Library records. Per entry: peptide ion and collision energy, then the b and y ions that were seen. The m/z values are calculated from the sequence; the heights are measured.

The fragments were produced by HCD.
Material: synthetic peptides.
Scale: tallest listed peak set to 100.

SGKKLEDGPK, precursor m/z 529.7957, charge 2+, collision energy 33
147.113 42 y1
244.166 25 y2
273.156 20 b3
301.187 100 y3
457.769 22 y8²⁺
545.257 23 y5
658.341 48 y6
758.404 27 b7
786.436 81 y7

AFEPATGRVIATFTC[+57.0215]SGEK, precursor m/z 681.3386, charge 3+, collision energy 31
147.113 3 y1
219.113 31 b2
276.155 1 y2
333.177 4 y3
341.147 1 y6²⁺
348.155 4 b3
414.681 1 y7²⁺
420.209 5 y4
580.240 6 y5
681.287 11 y6
713.361 4 y13²⁺
763.885 12 y14²⁺
799.404 12 y15²⁺
828.356 7 y7
847.930 100 y16²⁺
912.451 18 y17²⁺
929.403 6 y8
1000.440 6 y9
1113.525 1 y10

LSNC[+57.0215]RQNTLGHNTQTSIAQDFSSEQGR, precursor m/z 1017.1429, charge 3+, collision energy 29
175.119 10 y1
232.140 9 y2
360.199 15 y3
489.242 6 y4
576.274 15 y5
631.298 7 b5
641.309 20 b11²⁺
663.306 23 y6
698.331 60 b12²⁺
748.855 30 b13²⁺
777.363 6 y14²⁺
810.374 67 y7
812.884 35 b14²⁺
863.408 17 b15²⁺
873.400 11 b7
884.908 9 y16²⁺
906.924 21 b16²⁺
925.401 37 y8
953.438 17 y17²⁺
963.466 22 b17²⁺
974.447 27 b8
981.949 14 y18²⁺
998.984 14 b18²⁺
1038.491 7 y19²⁺
1053.460 40 y9
1063.014 7 b19²⁺
1087.531 38 b9
1120.527 13 b20²⁺
1124.497 100 y10
1144.553 42 b10
1237.578 28 b22²⁺
1237.581 28 y11
1281.612 15 b11
1324.613 48 y12
1395.655 5 b12
1409.644 5 b25²⁺
1425.661 36 y13
1553.719 9 y14
1654.767 11 y15
1768.810 8 y16

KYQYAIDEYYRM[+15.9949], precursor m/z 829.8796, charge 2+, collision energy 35
166.053 42 y1
292.166 70 b2
322.154 18 y2
420.224 80 b3
485.218 18 y3
583.287 25 b4
648.281 34 y4
654.325 27 b5
767.409 24 b6
777.324 65 y5
882.436 19 b7
892.351 100 y6
1005.435 60 y7
1076.472 77 y8
1239.535 46 y9
1337.605 15 b10
1367.594 12 y10

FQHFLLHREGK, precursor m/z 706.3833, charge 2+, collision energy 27
147.113 2 y1
204.134 3 y2
276.134 12 b2
333.177 4 y3
413.193 35 b3
489.278 18 y4
500.290 2 y8²⁺
540.299 3 b8²⁺
568.820 100 y9²⁺
604.820 9 b9²⁺
626.337 33 y5
632.849 8 y10²⁺
633.331 12 b10²⁺
673.346 18 b5
739.421 27 y6
786.430 16 b6
852.505 33 y7
923.489 6 b7
999.573 36 y8
1079.590 4 b8
1136.632 25 y9
1208.632 3 b9

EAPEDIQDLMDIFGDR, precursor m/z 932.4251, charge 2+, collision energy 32
175.119 46 y1
201.087 8 b2
298.140 7 b3
347.167 24 y3
494.236 45 y4
542.209 8 b5
607.320 43 y5
722.347 45 y6
832.385 59 y14²⁺
853.387 52 y7
867.904 5 y15²⁺
966.471 51 y8
1081.498 91 y9
1209.557 100 y10
1322.641 33 y11
1437.668 40 y12
1566.710 15 y13
1663.763 6 y14

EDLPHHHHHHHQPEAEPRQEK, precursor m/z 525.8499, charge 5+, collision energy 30
147.113 7 y1
245.077 8 b2
329.188 100 y5²⁺
361.852 13 y9³⁺
429.227 4 y7²⁺
450.225 13 y11³⁺
455.214 2 b4
472.214 4 b11³⁺
493.749 8 y8²⁺
495.911 7 y12³⁺
541.598 10 y13³⁺
542.275 60 y9²⁺
587.284 10 y14³⁺
606.304 3 y10²⁺
657.368 10 y5
678.656 4 y16³⁺
707.817 4 b11²⁺
724.343 3 y17³⁺
857.448 7 y7
986.490 3 y8
1083.543 4 y9

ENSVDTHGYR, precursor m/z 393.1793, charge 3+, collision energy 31
175.119 27 y1
244.093 4 b2
266.635 96 y4²⁺
317.159 67 y5²⁺
338.182 8 y2
374.672 64 y6²⁺
395.204 100 y3
424.206 12 y7²⁺
467.723 11 y8²⁺
532.263 47 y4
633.310 26 y5
748.337 31 y6
847.406 3 y7

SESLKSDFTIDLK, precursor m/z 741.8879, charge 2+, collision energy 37
147.113 77 y1
217.082 99 b2
260.197 100 y2
304.114 91 b3
375.224 43 y3
417.198 7 b4
426.229 2 y7²⁺
488.308 14 y4
498.238 1 b9²⁺
533.793 7 y9²⁺
545.293 5 b5
589.356 13 y5
632.325 11 b6
633.851 4 y11²⁺
698.372 1 y12²⁺
736.424 17 y6
747.352 14 b7
851.451 10 y7
894.420 10 b8
938.483 50 y8
995.468 10 b9
1066.578 22 y9
1108.552 2 b10
1179.662 4 y10
1223.579 11 b11
1266.694 5 y11

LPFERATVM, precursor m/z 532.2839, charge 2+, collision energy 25
150.058 88 y1
211.144 56 b2
249.127 33 y2
358.213 8 b3
408.224 11 b7²⁺
421.212 1 y4
427.215 4 y7²⁺
457.758 16 b8²⁺
475.742 100 y8²⁺
487.255 4 b4
577.313 8 y5
643.356 4 b5
706.355 26 y6
714.393 4 b6
815.441 14 b7
853.424 48 y7
914.509 14 b8
950.476 15 y8